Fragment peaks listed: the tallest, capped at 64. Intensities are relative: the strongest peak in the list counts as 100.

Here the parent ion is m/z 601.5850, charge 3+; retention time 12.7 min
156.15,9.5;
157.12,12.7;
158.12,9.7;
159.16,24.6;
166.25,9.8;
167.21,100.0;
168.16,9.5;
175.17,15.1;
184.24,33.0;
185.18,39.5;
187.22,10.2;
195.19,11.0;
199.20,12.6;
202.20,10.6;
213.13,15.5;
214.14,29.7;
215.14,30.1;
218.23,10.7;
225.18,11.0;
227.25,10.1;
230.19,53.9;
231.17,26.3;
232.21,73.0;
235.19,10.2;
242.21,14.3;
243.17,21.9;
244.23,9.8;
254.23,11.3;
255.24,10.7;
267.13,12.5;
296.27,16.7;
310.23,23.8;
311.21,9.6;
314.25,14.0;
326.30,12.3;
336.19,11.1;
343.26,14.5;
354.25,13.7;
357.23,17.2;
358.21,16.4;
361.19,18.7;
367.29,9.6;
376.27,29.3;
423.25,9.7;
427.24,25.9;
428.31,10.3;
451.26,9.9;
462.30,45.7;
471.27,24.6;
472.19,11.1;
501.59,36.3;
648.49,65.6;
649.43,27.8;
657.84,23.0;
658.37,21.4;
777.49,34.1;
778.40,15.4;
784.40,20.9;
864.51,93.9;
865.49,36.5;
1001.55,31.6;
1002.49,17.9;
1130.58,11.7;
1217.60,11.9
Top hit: QMDNPSEHSEWTEGR [confident, 99%]
Mods: none; Elemental formula: C73H107N23O29S; Matched intensity: 48%; Backbone bonds with an ion: 10 of 14; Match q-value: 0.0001; Protein: Kinectin isoform X1 (LOC409414, A0A7M7L2R2); Protein's organism: Apis mellifera; Order taken from the database: Q1-N4, E13-G14
Fragment ions: 159.16 -> imm W | 175.17 -> y1 | 232.21 -> y2 or a2 | 242.21 -> b2-H2O | 243.17 -> b2-NH3 | 343.26 -> y3-H2O | 357.23 -> b3-H2O | 361.19 -> y3 | 462.30 -> y4 | 471.27 -> b4-H2O | 501.59 -> y8²⁺ | 648.49 -> y5 | 649.43 -> y5 iso1 | 657.84 -> y11²⁺ | 777.49 -> y6 | 778.40 -> y6 iso1 | 784.40 -> b7-H2O | 864.51 -> y7 | 865.49 -> y7 iso1 | 1001.55 -> y8 | 1002.49 -> y8 iso1 | 1130.58 -> y9 | 1217.60 -> y10

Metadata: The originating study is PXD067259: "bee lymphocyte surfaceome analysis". The biological source of the sample is Apis mellifera. Hemolymph hemocytes pelleted, washed with EDTA-DPBS or EDTA-ABC, cell-surface shaving with trypsin 1 h at 37°C, supernatant further digested 16 h, Omix tip cleanup; nano LC (uPAC column) on Orbitrap Exploris 240, 60 min DDA shotgun. Recorded for this sample: material: hemocytes; extract: cell-surface tryptic shaving peptides. Proteolytic enzyme: trypsin. Instrument: Orbitrap Exploris 240 (fragmentation by HCD). Fragment m/z values are accurate only to about 0.5.